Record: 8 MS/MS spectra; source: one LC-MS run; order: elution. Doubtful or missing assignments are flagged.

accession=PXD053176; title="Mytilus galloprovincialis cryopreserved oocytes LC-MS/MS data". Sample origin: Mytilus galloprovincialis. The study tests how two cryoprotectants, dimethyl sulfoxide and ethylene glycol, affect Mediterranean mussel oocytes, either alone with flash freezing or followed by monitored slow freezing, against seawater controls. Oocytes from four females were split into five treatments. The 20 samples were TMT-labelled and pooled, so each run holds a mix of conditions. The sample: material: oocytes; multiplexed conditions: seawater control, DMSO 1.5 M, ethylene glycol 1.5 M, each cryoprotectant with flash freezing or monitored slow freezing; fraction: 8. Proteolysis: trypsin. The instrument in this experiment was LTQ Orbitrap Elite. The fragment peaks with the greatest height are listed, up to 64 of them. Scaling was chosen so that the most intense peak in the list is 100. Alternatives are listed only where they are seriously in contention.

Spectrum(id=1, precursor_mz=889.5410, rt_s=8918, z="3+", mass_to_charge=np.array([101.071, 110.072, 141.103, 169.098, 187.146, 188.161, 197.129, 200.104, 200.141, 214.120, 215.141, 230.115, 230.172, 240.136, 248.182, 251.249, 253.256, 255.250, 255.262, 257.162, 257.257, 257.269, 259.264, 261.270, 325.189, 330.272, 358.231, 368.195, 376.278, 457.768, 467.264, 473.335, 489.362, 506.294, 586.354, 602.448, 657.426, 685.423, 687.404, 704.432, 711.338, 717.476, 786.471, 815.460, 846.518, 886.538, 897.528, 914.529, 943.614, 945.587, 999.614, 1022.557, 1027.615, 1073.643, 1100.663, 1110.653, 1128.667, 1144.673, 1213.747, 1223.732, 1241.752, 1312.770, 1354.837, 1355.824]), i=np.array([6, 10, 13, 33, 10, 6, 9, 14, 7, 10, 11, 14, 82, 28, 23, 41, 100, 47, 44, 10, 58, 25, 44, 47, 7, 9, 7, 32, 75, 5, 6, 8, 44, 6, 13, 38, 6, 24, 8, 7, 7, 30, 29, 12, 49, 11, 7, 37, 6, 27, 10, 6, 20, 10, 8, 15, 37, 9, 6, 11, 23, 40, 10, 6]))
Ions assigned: 101.071 immonium Q, 214.120 b2, 230.172 intact tag, 240.136 PAA internal, 368.195 PAAQ internal, 376.278 y1, 457.768 b6²⁺, 467.264 PAAQV internal, 489.362 y2, 586.354 NNK[+229.1629] internal, 602.448 y3, 657.426 a4, 685.423 b4, 687.404 NNK[+229.1629]T internal, 704.432 y11-H2O²⁺, 717.476 y4, 786.471 b5, 846.518 y5, 886.538 a6, 914.529 b6, 945.587 y6, 999.614 a7, 1027.615 b7, 1073.643 y7, 1100.663 a8, 1110.653 b8-H2O, 1128.667 b8, 1144.673 y8, 1213.747 a9, 1223.732 b9-H2O, 1241.752 b9, 1312.770 y10, 1354.837 b10
Likeliest peptide: VNNK[+229.1629]TQITILPAAQVEDLIK[+229.1629]
Probability: 99%

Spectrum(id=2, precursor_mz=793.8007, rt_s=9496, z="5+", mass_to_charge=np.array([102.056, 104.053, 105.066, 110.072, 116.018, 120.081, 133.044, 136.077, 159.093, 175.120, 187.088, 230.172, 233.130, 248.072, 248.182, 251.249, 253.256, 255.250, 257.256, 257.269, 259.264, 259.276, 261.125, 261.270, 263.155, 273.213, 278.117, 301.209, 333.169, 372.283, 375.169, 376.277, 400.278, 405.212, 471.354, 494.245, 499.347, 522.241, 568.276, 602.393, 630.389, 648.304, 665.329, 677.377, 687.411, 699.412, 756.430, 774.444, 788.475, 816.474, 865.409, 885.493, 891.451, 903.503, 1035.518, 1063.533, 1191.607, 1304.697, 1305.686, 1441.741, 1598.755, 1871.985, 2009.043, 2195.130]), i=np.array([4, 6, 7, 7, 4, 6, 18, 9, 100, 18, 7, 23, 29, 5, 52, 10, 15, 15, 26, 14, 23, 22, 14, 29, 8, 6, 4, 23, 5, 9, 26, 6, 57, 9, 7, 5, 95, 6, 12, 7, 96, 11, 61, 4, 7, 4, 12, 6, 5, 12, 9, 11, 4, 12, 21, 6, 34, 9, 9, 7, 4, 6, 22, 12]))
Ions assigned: 102.056 immonium E, 104.053 immonium M, 110.072 immonium H, 120.081 immonium F, 133.044 immonium C(cam), 136.077 immonium Y, 159.093 immonium W, 175.120 y1, 230.172 intact tag, 233.130 PY-CO internal, 248.072 SC[+57.0215] internal, 261.125 PY internal, 273.213 a1, 278.117 YN internal, 301.209 b1, 372.283 a2, 375.169 PYN internal, 400.278 b2, 471.354 a3, 499.347 b3, 522.241 PYNF internal, 602.393 a4, 630.389 b4, 788.475 a5, 816.474 b5, 885.493 b6-H2O, 903.503 b6, 1063.533 b7
Likeliest peptide: [+229.1629]-AVVMWSC[+57.0215]PYNFWWHSNYLGVGLAEPATERHR picked at isotope +2
Probability: 80%
Lower-ranked matches: another sequence or form (prob. 20%)

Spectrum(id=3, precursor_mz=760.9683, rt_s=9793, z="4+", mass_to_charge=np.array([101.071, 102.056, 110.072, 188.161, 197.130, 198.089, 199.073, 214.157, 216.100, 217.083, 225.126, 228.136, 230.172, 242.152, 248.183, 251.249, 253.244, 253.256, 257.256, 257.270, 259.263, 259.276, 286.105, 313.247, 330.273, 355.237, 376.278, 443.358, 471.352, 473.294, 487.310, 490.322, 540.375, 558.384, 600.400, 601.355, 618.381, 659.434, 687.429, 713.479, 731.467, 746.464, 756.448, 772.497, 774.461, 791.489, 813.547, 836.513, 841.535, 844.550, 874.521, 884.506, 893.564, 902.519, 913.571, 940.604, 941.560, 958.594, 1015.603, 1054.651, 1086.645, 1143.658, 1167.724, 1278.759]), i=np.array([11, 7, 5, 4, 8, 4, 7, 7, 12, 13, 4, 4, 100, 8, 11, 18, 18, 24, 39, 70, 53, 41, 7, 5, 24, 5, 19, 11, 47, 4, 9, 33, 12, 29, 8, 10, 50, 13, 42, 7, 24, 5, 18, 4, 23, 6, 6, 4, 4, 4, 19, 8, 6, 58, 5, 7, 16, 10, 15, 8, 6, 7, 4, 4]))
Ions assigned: 101.071 immonium Q, 102.056 immonium E, 198.089 SQ-H2O internal, 199.073 SE-H2O internal, 214.157 QI-CO internal, 216.100 SQ internal, 217.083 SE internal, 228.136 VQ internal, 230.172 intact tag, 242.152 QI internal, 330.273 a1, 355.237 IQL internal, 376.278 y1, 443.358 a2, 471.352 b2, 473.294 y2-NH3, 487.310 EK[+229.1629] internal, 490.322 y2, 540.375 b3-H2O, 558.384 b3, 601.355 y3-NH3, 618.381 y3, 659.434 a4, 687.429 b4, 713.479 LLEK[+229.1629] internal, 731.467 y4, 746.464 a5, 756.448 b5-H2O, 774.461 b5, 836.513 y10²⁺, 844.550 y5, 874.521 a6, 884.506 b6-H2O, 902.519 b6, 940.604 y12-H2O²⁺, 941.560 y6-NH3, 958.594 y6, 1015.603 b7, 1086.645 y7, 1143.658 b8
Likeliest peptide: K[+229.1629]ISESQIQLLEK[+229.1629]VQNLIQNK[+229.1629]
Probability: 95%

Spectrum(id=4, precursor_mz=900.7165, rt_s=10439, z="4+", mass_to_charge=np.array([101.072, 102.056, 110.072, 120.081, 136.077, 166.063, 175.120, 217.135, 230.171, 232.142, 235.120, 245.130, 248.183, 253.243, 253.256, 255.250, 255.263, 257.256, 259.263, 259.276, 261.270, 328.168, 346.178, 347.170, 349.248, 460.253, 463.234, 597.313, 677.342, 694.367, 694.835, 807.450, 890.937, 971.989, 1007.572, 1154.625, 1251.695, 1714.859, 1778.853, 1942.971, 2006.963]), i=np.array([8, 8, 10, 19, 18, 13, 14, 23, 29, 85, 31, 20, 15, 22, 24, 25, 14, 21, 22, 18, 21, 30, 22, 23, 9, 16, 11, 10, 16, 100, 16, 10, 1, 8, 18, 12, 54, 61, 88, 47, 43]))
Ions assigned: 101.072 immonium Q, 102.056 immonium E, 110.072 immonium H, 120.081 immonium F, 136.077 immonium Y, 175.120 y1, 217.135 PF-CO internal, 230.171 intact tag, 232.142 y2, 235.120 PH internal, 245.130 PF internal, 328.168 TPF-H2O internal, 346.178 TPF internal, 347.170 y3, 349.248 a1, 460.253 y4, 463.234 PHLN[+0.9840] internal, 597.313 y5, 677.342 y6-NH3, 694.367 y6, 694.835 b9²⁺, 807.450 y7, 1007.572 y9, 1251.695 y11, 1714.859 b12-CH4SO, 1778.853 b12, 1942.971 b14-CH4SO, 2006.963 b14
Likeliest peptide: [+229.1629]-FTMYRPESM[+15.9949]YLNVELQTPFTVIPHLN[+0.9840]GR
Probability: 45%
Lower-ranked matches: [+229.1629]-FTM[+15.9949]YRPESMYLNVELQTPFTVIPHLN[+0.9840]GR (prob. 45%)

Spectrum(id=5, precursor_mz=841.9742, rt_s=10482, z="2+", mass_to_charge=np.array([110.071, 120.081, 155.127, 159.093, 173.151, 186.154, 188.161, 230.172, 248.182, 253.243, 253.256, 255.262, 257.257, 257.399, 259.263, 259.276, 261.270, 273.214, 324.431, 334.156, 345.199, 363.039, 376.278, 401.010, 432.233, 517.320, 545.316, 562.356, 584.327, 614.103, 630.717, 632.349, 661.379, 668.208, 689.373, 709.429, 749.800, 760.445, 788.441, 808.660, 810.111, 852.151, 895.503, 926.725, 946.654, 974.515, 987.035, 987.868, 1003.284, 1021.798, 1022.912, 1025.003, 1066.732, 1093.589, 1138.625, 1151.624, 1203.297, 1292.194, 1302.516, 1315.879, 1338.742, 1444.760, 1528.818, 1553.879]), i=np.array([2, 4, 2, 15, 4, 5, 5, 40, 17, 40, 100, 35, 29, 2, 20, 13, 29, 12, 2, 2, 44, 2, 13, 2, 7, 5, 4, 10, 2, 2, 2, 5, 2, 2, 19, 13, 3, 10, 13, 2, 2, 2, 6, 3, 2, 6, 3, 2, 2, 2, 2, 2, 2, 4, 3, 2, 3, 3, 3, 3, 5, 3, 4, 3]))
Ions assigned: 120.081 immonium F, 159.093 immonium W, 230.172 intact tag, 345.199 b1, 376.278 y1, 432.233 b2, 517.320 a3, 545.316 b3, 562.356 y2, 632.349 b4, 661.379 a5, 689.373 b5, 709.429 y3, 760.445 a6, 788.441 b6, 895.503 y4, 974.515 b7, 1138.625 y7, 1338.742 y9
Likeliest peptide: [+229.1629]-N[+0.9840]SISGVWFWK[+229.1629]
Probability: 99%

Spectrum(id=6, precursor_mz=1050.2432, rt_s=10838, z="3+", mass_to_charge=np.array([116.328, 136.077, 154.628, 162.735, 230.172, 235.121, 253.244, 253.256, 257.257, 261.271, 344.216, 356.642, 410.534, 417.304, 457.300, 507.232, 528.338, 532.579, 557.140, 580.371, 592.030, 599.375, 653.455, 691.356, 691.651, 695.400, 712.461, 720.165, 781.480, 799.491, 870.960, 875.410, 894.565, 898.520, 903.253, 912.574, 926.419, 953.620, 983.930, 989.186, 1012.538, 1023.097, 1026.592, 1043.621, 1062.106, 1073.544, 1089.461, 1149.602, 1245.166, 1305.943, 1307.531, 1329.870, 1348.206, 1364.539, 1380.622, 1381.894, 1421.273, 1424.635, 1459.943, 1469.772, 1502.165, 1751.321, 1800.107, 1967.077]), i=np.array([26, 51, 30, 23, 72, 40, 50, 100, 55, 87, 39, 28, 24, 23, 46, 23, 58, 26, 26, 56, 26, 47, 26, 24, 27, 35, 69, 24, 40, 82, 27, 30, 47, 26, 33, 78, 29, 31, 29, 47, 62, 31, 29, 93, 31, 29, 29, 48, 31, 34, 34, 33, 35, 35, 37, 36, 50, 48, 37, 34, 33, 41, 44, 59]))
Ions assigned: 136.077 immonium Y, 230.172 intact tag, 344.216 b1, 457.300 b2, 528.338 b3, 580.371 y3, 599.375 b4, 695.400 y4, 712.461 b5, 781.480 b6-H2O, 799.491 b6, 894.565 b7-H2O, 912.574 b7, 1012.538 y7, 1026.592 b8-NH3, 1043.621 b8, 1149.602 y8
Likeliest peptide: [+229.1629]-NIAALSLMIGYPTVASAPHSMVN[+0.9840]GFK[+229.1629]
Probability: 90%

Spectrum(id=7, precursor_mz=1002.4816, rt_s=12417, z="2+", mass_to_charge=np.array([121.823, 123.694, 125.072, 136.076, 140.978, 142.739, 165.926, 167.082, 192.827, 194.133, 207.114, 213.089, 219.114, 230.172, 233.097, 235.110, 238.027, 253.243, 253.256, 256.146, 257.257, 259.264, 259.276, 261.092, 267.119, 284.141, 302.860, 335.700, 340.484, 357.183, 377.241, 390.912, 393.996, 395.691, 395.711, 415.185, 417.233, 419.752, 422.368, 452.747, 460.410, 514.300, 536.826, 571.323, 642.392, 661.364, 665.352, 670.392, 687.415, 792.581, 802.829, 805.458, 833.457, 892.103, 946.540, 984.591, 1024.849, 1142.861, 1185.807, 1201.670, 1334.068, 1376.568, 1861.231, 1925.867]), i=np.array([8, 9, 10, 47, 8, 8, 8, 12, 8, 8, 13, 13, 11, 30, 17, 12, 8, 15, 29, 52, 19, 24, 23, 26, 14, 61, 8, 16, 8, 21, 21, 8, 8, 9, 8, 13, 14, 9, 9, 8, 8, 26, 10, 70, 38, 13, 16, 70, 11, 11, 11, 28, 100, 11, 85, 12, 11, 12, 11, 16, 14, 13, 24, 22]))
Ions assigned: 136.076 immonium Y, 230.172 intact tag, 261.092 y2-H2O, 377.241 b1, 415.185 PWM internal, 514.300 b2, 571.323 b3, 642.392 a4, 670.392 b4, 805.458 a5, 833.457 b5, 946.540 b6
Likeliest peptide: [+229.1629]-FHGVYLPWMAYMEM
Probability: 70%
Lower-ranked matches: another sequence or form (prob. 30%)

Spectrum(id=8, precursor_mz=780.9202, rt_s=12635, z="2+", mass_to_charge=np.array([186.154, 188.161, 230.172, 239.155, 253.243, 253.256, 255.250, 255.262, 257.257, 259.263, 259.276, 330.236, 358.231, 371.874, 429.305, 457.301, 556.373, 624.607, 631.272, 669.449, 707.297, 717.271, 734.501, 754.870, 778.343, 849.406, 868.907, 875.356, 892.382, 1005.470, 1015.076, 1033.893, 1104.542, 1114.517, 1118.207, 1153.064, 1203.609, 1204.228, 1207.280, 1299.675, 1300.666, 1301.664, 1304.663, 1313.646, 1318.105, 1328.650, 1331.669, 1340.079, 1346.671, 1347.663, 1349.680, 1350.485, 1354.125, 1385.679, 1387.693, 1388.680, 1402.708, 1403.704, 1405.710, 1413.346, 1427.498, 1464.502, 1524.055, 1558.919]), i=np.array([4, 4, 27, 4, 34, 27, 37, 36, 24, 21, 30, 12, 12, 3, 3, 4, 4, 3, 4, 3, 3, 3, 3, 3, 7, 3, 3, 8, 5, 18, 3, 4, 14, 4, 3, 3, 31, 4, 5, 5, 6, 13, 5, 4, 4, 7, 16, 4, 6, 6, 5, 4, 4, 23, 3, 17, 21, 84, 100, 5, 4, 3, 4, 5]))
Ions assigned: 230.172 intact tag, 330.236 a1, 358.231 b1, 429.305 a2, 457.301 b2, 556.373 b3, 631.272 y6, 669.449 b4, 778.343 y7, 875.356 y8-NH3, 892.382 y8, 1005.470 y9, 1104.542 y10, 1203.609 y11
Likeliest peptide: [+229.1629]-QVVLNFLSGFEG, carrying a sodium ion in place of a proton (+21.982 Da) at an undetermined site
Probability: 90%